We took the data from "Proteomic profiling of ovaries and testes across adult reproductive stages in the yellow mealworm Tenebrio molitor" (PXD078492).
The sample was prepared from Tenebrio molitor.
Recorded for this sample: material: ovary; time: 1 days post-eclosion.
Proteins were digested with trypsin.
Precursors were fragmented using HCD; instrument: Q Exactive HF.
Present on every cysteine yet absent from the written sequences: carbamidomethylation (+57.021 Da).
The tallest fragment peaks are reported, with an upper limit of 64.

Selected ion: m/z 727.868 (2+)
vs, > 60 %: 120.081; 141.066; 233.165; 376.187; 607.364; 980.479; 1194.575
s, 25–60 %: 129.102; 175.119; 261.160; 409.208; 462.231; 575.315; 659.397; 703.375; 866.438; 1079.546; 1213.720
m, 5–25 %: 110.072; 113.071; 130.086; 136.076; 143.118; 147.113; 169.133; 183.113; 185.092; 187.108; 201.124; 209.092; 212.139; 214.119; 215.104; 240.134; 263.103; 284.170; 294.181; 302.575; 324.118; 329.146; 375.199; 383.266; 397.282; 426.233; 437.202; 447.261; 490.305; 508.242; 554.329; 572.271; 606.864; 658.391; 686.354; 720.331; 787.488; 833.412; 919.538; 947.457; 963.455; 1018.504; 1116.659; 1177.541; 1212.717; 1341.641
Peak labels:
  175.119 y1
  375.199 y3
  462.231 y4
  575.315 y5
  703.375 y6
  866.438 y7
  980.479 y8
  1079.546 y9
  1194.575 y10
  1341.641 y11
  261.160 b2
  376.187 b3
  963.455 y8-NH3
  1177.541 y10-NH3
  572.271 b5-NH3
  233.165 a2
  183.113 int IS-H2O
  187.108 int DV-CO
  201.124 int IS
  214.119 int VN
  215.104 int DV
  263.103 int FD
  329.146 int DVN
  120.081 Imm-F
  136.076 Imm-Y
Possible sequences:
- IFDVNYQISAER, probability 99%
Mods: none
Chemical formula: C65H99N17O21
Calculated monoisotopic mass: 1453.7201 Da
Share of listed intensity explained: 57%
Bond coverage: 10 of 11
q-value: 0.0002
Measured neutral mass: 1453.721 Da
Residues the ladder does not order: A10-E11